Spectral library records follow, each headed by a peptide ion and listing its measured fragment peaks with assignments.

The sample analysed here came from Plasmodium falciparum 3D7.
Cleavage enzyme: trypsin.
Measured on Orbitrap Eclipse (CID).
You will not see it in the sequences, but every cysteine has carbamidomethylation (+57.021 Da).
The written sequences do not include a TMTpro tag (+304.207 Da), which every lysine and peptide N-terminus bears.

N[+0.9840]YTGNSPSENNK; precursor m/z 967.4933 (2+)
388.2883=2.3 420.2420=59.5 [b1] 451.3202=7.3 [y1] 565.3633=5.0 [y2] 583.3058=6.5 [b2]
679.4074=11.7 [y3] 684.3533=4.0 [b3] 685.3562=4.1 748.4604=3.3 808.4527=2.7 [y4]
855.4191=10.1 [b5] 885.9203=2.6 890.1818=3.6 890.4250=4.2 894.4342=6.9
894.6882=5.0 896.4877=2.4 897.5172=3.0 924.4400=3.1 [b6-H2O] 934.9128=2.5
935.1553=2.4 936.9821=3.0 938.9194=2.8 939.1694=6.2 939.4163=7.3
942.4520=12.3 [b6] 943.4387=17.5 943.6750=10.9 943.9260=5.2 945.4830=5.8
946.5089=3.4 949.9821=2.6 950.4786=13.5 958.9837=4.6 [precursor-NH3^2] 992.5356=18.2 [y6]
993.5388=18.7 [y6 M+1] 1079.5677=11.1 [y7] 1080.5696=14.6 [y7 M+1] 1127.5376=2.7 1194.6099=3.4
1250.6299=4.4 [y9] 1251.6343=10.4 1255.5859=2.7 [b9] 1256.5798=5.4 1351.6781=4.8 [y10]
1352.6837=13.1 1370.6246=5.1 1483.6628=3.2 [b11] 1484.6681=6.4 1497.7308=9.7
1498.7222=19.4 1502.6790=3.8 1514.7439=22.0 [y11] 1515.7455=100.0 1630.7687=6.1
1702.8110=3.0 1705.8145=6.7 1756.8231=4.7 1760.8337=3.0 1761.8502=4.3
1772.8536=6.6 1773.8485=15.3 1777.8567=12.5 1779.8607=21.1
Match probability: 0.99